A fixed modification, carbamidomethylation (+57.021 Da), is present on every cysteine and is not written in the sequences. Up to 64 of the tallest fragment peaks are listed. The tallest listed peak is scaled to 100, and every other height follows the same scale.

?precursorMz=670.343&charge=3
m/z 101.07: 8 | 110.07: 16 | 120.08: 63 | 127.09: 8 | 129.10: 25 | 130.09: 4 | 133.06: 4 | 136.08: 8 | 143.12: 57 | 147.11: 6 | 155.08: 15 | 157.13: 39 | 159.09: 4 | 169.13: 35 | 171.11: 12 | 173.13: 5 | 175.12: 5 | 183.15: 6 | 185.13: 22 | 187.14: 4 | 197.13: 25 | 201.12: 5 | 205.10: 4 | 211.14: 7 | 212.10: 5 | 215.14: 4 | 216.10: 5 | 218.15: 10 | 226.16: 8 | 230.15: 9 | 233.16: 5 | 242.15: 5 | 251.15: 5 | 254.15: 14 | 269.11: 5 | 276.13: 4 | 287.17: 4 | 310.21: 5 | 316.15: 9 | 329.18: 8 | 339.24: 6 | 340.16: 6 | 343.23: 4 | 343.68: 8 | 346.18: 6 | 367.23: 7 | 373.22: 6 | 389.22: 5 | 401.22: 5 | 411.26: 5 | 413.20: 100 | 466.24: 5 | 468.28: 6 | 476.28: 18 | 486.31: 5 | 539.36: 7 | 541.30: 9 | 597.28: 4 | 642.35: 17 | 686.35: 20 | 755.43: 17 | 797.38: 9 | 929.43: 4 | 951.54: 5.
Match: GLLSQLHMSIDQPNQEAK
Reliability: highly likely, 90%
Molecular formula: C85H141N25O29S; Share of listed intensity explained: 28%; Cleavages seen: 5 of 17; Residues the ladder does not order: G1-L2, L3-I10, D11-Q12, P13-E16
Ion assignments: 101.07 -> Imm-Q | 110.07 -> Imm-H | 129.10 -> y1-H2O | 130.09 -> y1-NH3 | 143.12 -> a2 | 147.11 -> y1 | 171.11 -> b2 | 201.12 -> y2-NH3 | 218.15 -> y2 | 316.15 -> SID internal | 329.18 -> y3-H2O | 340.16 -> QPN internal | 343.68 -> y6++ | 466.24 -> SQLH internal | 686.35 -> y6 | 797.38 -> y7-NH3 | 929.43 -> y8

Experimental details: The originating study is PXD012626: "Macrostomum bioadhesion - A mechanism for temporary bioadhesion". The sample was sourced from Macrostomum lignano. Recorded for this sample: strain: DV1. Enzyme: trypsin. MS2 spectra: HCD, acquired on Q Exactive.